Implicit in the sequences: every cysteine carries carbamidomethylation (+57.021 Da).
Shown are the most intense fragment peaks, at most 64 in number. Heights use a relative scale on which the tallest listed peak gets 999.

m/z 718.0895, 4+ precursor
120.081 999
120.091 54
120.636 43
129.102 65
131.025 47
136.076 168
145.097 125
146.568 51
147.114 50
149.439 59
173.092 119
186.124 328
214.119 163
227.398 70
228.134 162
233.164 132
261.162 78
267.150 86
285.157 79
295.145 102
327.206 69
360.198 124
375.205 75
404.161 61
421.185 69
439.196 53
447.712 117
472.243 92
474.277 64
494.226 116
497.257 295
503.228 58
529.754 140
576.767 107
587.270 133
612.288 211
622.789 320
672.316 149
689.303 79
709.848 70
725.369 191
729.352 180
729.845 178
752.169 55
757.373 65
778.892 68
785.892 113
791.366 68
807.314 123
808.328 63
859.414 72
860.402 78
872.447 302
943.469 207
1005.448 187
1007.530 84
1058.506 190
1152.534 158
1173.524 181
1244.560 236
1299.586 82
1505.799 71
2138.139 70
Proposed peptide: TADKDSATSQFFINVADN[Deamidated]AFLDHGQR
Est. probability: 99%
Not ruled out: none close
Modified residues: deamidation on N18 | Share of listed intensity explained: 76% | Bonds covered: 17 of 25 | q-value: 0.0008 | Source protein: Peptidyl-prolyl cis-trans isomerase A (ppiA, P0AFL5) | Location: 117-142 | Organism: Escherichia coli | Measured neutral mass: 2868.329 Da | Residues whose order the peaks leave open: T1-A2, D3-A7, T8-S9, G24-R26
Identified fragments: 120.081 imm F, 145.097 a2, 173.092 b2, 186.124 internal NV-CO, 214.119 internal NV, 228.134 internal IN, 233.164 internal FI-CO, 261.162 internal FI, 267.150 internal FF-CO, 285.157 internal NVA, 295.145 internal FF, 360.198 y3, 375.205 internal FIN, 439.196 b9++, 472.243 y8++, 494.226 b10-H2O++, 497.257 y4, 503.228 b10++, 529.754 y9++, 576.767 b11++, 587.270 y10++, 612.288 y5, 622.789 y11++, 672.316 y12++, 689.303 b7, 725.369 y6, 729.352 y13++, 785.892 y14++, 859.414 y15++, 872.447 y7, 943.469 y8, 1005.448 b10, 1058.506 y9, 1152.534 b11, 1173.524 y10, 1244.560 y11, 1299.586 b12

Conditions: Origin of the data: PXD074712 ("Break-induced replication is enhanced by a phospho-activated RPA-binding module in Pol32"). The study covers Escherichia coli and Saccharomyces cerevisiae. The protease used was trypsin. The measurements used Orbitrap Exploris 480 as the mass spectrometer and HCD for fragmentation.